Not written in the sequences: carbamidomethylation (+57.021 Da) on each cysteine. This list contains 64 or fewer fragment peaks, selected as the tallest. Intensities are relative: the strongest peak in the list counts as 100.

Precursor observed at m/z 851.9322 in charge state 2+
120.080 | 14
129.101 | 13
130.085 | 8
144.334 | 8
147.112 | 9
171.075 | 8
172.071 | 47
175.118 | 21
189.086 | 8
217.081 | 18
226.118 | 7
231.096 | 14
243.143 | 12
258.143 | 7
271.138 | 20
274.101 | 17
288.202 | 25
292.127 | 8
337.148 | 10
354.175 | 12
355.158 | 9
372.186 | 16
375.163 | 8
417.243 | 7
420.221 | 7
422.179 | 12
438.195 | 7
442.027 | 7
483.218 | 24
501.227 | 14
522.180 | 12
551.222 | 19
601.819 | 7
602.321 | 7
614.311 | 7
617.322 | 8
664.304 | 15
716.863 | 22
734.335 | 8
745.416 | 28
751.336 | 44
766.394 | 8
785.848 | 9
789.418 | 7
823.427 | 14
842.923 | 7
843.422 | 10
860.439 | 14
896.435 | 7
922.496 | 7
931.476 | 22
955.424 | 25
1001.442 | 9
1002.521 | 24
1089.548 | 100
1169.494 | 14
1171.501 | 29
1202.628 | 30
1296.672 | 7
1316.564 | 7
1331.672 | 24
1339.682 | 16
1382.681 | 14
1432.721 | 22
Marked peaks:
  172.071 b2
  175.118 y1
  231.096 int(TE)
  243.143 a3
  271.138 b3
  288.202 y2
  354.175 b4-H2O
  355.158 b4-NH3
  372.186 b4
  417.243 y3
  483.218 b5-H2O
  501.227 b5
  601.819 y11²⁺
  602.321 y11²⁺ M+1
  614.311 b6
  617.322 y5
  716.863 y13²⁺
  745.416 y6
  766.394 y14²⁺
  842.923 precursor-H2O²⁺
  843.422 b9
  860.439 y7
  931.476 y8
  1002.521 y9
  1089.548 y10
  1202.628 y11
  1331.672 y12
  1432.721 y13
What it could be:
1) GNVTEISAADKAEELR (confident, 99%)
Error: -2.1 ppm
Share of listed intensity explained: 56%
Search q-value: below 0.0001
Source protein: Xaa-Pro aminopeptidase 1 (XPNPEP1, A0A671WIK1)
Location: 452-467
Protein's organism: Sparus aurata
Neutral mass: 1701.850 Da

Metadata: Species of origin: Sparus aurata. Experimental condition: material: skin mucus; treatment: hypoxia. For digestion, trypsin was used. For these measurements the instrument was Q Exactive.